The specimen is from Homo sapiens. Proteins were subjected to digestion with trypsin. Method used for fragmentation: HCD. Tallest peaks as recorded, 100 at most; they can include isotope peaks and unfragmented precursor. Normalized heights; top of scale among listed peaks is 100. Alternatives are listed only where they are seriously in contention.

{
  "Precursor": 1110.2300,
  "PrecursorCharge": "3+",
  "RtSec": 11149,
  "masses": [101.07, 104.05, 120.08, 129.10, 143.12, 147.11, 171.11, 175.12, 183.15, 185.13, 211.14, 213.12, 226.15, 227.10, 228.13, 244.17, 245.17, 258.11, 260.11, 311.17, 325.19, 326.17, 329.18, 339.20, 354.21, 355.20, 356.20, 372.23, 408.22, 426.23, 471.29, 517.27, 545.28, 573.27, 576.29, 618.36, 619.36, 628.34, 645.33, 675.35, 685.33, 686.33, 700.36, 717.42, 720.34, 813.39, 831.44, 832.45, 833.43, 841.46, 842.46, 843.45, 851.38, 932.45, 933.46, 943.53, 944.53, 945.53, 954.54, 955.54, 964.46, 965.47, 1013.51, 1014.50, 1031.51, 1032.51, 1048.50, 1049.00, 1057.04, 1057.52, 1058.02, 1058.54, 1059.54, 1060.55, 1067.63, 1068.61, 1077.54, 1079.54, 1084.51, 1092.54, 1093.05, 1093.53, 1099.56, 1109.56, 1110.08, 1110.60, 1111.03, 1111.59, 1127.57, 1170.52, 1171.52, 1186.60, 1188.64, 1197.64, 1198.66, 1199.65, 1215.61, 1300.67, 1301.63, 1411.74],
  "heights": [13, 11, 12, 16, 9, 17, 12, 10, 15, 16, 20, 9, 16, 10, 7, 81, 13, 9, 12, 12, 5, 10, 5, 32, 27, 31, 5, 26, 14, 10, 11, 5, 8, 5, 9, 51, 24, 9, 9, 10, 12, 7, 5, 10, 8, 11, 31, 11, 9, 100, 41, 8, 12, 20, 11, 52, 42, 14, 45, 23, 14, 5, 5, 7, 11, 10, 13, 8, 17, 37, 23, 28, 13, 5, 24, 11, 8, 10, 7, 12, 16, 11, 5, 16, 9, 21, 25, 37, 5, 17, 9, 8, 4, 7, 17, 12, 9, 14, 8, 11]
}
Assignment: VAASASLSNMVLAPLQSMQQNQDPEVFVQPK isolated at M+1
Posterior probability: 80%
Not ruled out: none
Measured neutral mass: 3327.668 Da (M+1 peak)
Peak identities:
147.11	y1
244.17	y2
372.23	y3
471.29	y4
618.36	y5
717.42	y6
943.53	y8
1058.54	y9
1186.60	y10
1300.67	y11
1057.04	y18++
1092.54	y19++
171.11	b2
329.18	b4
932.45	b10
1031.51	b11
129.10	y1-H2O
226.15	y2-H2O
354.21	y3-H2O
355.20	y3-NH3
1048.50	y18-NH3++
311.17	b4-H2O
1013.51	b11-H2O
1014.50	b11-NH3
1127.57	b12-NH3
1197.64	b13-H2O
143.12	a2
325.19	internal-VQP
326.17	internal-PEV
339.20	internal-PLQ
426.23	internal-PLQS
685.33	internal-PLQSMQ
700.36	internal-PEVFVQ
101.07	Imm-Q
104.05	Imm-M
120.08	Imm-F
245.17	y2 iso1
356.20	y3-NH3 iso1
619.36	y5 iso1
686.33	internal-PLQSMQ iso1
933.46	b10 iso1
944.53	y8 iso1
945.53	y8 iso2
1032.51	b11 iso1
1049.00	y18-NH3++ iso1
1059.54	y9 iso1
1060.55	y9 iso2
1093.05	y19++ iso1